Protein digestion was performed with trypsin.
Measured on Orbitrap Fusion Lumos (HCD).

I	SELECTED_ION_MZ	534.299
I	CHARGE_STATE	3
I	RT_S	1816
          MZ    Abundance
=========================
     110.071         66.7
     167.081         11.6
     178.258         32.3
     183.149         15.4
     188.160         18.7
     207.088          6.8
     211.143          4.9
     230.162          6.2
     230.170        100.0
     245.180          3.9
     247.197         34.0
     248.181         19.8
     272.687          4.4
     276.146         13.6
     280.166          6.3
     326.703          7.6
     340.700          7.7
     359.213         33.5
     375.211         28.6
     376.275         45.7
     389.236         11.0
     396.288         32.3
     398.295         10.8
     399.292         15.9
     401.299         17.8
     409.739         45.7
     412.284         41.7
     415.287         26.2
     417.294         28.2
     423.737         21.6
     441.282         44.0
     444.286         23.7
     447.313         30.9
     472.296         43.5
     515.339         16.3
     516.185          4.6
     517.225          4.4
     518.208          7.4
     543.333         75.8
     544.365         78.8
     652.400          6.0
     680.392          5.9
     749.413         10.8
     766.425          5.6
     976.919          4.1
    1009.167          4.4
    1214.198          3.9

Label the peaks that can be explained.
110.07  imm H
183.15  int. PL-CO
211.14  int. PL
230.17  intact tag
272.69  y3++
340.70  b4++
359.21  b1
375.21  b5-H3PO4++
376.28  y1
423.74  b6-H3PO4++
447.31  y2
472.30  b2
515.34  a3
543.33  b3
544.37  y3
652.40  a4
680.39  b4
749.41  b5-H3PO4

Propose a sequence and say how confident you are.
[TMT6plex]-ELAHS[Phospho]PLPAK[TMT6plex] (0.99)

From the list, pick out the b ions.
b1, b2, b3 and b4.